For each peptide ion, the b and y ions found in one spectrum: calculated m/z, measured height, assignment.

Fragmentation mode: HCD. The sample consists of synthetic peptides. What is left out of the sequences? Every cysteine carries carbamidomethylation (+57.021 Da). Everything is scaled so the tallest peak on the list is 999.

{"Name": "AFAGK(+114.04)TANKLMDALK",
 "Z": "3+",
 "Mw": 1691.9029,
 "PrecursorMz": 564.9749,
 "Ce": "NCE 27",
 "ions": {"147.113": [40, "y_1"],"219.113": [150, "b_2"],"260.197": [10, "y_2"],"290.150": [20, "b_3"],"331.234": [40, "y_3"],"446.261": [10, "y_4"],"552.808": [20, "y_10^2"],"577.301": [30, "y_5"],"673.877": [30, "y_11^2"],"690.385": [30, "y_6"],"702.387": [290, "y_12^2"],"737.906": [999, "y_13^2"],"811.440": [50, "y_14^2"],"932.523": [20, "y_8"],"1003.560": [20, "y_9"],"1104.608": [20, "y_10"]}}

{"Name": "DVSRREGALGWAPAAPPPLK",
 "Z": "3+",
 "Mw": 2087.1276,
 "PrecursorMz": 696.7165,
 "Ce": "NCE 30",
 "ions": {"147.113": [110, "y_1"],"260.197": [10, "y_2"],"357.250": [70, "y_3"],"372.193": [10, "b_6^2"],"395.745": [40, "y_8^2"],"454.302": [180, "y_4"],"492.765": [10, "b_9^2"],"551.355": [240, "y_5"],"614.315": [30, "b_11^2"],"622.392": [10, "y_6"],"649.834": [160, "b_12^2"],"698.360": [20, "b_13^2"],"733.879": [250, "b_14^2"],"769.397": [999, "b_15^2"],"790.482": [60, "y_8"],"817.924": [110, "b_16^2"],"861.519": [10, "y_9"],"866.450": [30, "b_17^2"],"971.518": [90, "b_19^2"]}}

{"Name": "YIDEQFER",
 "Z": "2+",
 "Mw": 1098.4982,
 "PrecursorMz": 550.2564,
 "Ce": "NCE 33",
 "ions": {"175.119": [90, "y_1"],"277.155": [50, "b_2"],"304.162": [30, "y_2"],"392.182": [80, "b_3"],"451.230": [40, "y_3"],"579.289": [100, "y_4"],"708.331": [190, "y_5"],"823.358": [999, "y_6"],"936.442": [160, "y_7"]}}

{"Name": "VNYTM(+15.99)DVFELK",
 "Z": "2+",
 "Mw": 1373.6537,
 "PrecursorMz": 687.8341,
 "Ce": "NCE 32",
 "ions": {"147.113": [240, "y_1"],"214.119": [999, "b_2"],"260.197": [330, "y_2"],"377.182": [120, "b_3"],"389.239": [150, "y_3"],"449.223": [20, "y_7^2"],"478.230": [30, "b_4"],"499.747": [80, "y_8^2"],"536.308": [320, "y_4"],"581.278": [80, "y_9^2"],"635.376": [170, "y_5"],"740.292": [40, "b_6"],"750.403": [290, "y_6"],"839.360": [20, "b_7"],"897.439": [300, "y_7"],"998.486": [470, "y_8"],"1161.550": [290, "y_9"],"1275.593": [60, "y_10"]}}